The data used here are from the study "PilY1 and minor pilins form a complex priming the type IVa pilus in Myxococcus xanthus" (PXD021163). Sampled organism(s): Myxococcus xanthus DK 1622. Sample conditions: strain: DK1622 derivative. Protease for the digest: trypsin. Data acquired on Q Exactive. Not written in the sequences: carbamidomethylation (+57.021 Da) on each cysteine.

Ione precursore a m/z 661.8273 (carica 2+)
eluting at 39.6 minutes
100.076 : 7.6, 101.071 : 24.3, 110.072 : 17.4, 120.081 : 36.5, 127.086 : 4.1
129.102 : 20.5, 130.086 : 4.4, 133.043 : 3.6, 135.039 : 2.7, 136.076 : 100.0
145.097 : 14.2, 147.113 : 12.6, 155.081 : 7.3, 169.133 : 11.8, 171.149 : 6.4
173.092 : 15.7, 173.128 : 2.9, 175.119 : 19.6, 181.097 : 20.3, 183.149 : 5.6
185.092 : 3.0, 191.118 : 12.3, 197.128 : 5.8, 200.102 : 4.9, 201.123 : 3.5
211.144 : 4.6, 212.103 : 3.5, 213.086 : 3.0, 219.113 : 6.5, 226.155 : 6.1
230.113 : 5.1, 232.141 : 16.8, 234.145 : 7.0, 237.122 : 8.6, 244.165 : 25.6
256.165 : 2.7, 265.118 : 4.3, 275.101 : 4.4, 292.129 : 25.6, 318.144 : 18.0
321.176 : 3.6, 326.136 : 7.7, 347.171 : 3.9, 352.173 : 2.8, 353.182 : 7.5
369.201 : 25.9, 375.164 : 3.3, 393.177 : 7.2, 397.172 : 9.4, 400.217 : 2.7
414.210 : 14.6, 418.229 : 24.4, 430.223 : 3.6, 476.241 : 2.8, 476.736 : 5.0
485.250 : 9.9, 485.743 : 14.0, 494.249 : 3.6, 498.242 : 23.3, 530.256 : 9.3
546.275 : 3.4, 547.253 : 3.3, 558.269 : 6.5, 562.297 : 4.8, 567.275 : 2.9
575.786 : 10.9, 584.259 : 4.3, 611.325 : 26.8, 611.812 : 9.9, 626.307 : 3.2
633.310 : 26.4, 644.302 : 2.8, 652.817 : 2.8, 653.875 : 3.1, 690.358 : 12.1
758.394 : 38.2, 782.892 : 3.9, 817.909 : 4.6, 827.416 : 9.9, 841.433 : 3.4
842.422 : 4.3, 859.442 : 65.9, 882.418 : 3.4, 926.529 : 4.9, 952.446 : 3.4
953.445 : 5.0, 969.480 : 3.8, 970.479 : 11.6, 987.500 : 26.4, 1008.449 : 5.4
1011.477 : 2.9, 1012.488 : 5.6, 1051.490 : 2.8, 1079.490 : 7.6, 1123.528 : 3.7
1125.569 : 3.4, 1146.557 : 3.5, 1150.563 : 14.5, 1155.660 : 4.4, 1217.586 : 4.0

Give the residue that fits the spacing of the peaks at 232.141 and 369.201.
The step is 137.060; histidine (H) has residue mass 137.059 and matches it.

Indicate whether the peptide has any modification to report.
No reportable modification.

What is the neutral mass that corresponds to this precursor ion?
Mass (neutral) 1321.640 Da, computed as (m/z − 1.00728) × 2.

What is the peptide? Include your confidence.
- ATYQTFLEHGR - 99%

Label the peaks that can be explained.
101.071 Q immonium | 110.072 H immonium | 120.081 F immonium | 136.076 Y immonium | 145.097 a2 | 155.081 b2-H2O | 173.092 b2 | 175.119 y1 | 212.103 int(QT-H2O) | 230.113 int(QT) | 232.141 y2 | 237.122 int(TY-CO) | 265.118 int(TY) | 292.129 int(YQ) | 318.144 b3-H2O | 352.173 y3-NH3 | 369.201 y3 | 375.164 int(TYQ-H2O) | 393.177 int(TYQ) | 430.223 y7 2+ | 485.250 y8-H2O 2+ | 485.743 y8-NH3 2+ | 494.249 y8 2+ | 498.242 y4 | 547.253 b5-H2O | 567.275 y9-NH3 2+ | 575.786 y9 2+ | 611.325 y5 | 626.307 y10 2+ | 652.817 precursor-H2O 2+ | 758.394 y6 | 841.433 y7-H2O | 842.422 y7-NH3 | 859.442 y7 | 969.480 y8-H2O | 970.479 y8-NH3 | 987.500 y8 | 1150.563 y9